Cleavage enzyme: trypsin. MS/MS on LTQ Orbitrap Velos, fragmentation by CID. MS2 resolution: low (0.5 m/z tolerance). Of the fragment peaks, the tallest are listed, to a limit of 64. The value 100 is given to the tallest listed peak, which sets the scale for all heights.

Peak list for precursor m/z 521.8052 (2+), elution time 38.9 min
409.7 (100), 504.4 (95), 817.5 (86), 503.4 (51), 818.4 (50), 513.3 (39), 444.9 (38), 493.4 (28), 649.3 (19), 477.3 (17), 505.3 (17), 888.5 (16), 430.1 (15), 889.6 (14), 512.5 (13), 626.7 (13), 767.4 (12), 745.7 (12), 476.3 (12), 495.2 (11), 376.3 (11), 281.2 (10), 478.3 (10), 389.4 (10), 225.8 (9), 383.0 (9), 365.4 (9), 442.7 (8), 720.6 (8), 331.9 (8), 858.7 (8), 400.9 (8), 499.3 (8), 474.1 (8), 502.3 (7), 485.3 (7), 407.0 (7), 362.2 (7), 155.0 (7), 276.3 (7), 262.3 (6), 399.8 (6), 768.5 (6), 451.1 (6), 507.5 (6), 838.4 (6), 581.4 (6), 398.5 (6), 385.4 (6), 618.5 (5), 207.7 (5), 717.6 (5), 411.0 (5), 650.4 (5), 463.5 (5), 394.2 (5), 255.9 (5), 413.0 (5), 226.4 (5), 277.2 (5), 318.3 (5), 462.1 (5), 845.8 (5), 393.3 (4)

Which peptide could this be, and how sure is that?
  GPAPAFLITR	99%

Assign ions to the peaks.
b2 at 155.0, y2 at 276.3, b5 at 394.2, y7^2+ at 409.7, y8^2+ at 444.9, y4-NH3 at 485.3, y9^2+ at 493.4, y4 at 502.3, y5 at 649.3, y5 isotope at 650.4, b8 at 767.4, b8 isotope at 768.5, y7 at 817.5, y7 isotope at 818.4, y8 at 888.5

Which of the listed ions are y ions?
y2, y4, y5, y7, y8 and y9.